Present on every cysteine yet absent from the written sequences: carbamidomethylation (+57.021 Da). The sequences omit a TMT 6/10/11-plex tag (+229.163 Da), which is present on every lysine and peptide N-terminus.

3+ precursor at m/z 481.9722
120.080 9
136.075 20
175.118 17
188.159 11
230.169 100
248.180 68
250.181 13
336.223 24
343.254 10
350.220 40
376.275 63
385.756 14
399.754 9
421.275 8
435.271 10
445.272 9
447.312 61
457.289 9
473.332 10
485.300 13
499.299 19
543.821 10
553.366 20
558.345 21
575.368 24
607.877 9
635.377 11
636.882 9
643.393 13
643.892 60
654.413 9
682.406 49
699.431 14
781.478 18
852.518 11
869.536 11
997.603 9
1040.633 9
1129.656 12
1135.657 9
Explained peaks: 376.275 [y1] | 447.312 [y2] | 575.368 [y3] | 343.254 [b1] | 250.181 [b2++] | 699.431 [b4] | 350.220 [b4++] | 399.754 [b5++] | 869.536 [b6] | 435.271 [b6++] | 997.603 [b7] | 499.299 [b7++] | 558.345 [y3-NH3] | 553.366 [b3-NH3] | 682.406 [b4-NH3] | 781.478 [b5-NH3] | 852.518 [b6-NH3] | 230.169 [intact tag]
Rank 1: LRAEVAQAK
Certainty: high
Runners-up: -
Modified residues: only the fixed ones; Monoisotopic mass: 1442.8975 Da; Mass error: -1.9 ppm; Bonds covered: 7 of 8; Protein match: Activator of basal transcription 1 (ABT1, Q9ULW3); Residues: 171-179; Precursor neutral mass: 1442.895 Da; Stretches of unproven order: A3-E4

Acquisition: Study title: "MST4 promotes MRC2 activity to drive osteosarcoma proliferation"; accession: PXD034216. In terms of species, the sample is from Homo sapiens. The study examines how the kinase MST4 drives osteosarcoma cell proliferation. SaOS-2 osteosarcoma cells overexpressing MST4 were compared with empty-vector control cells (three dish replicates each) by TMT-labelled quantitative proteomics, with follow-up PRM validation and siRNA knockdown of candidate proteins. The sample: strain: SaOS-2; material: osteosarcoma cells; tmt mix: MST4 overexpression and empty vector control, three replicates each. The proteins had been digested by trypsin. The instrument in this experiment was Orbitrap Fusion; ions were fragmented by HCD.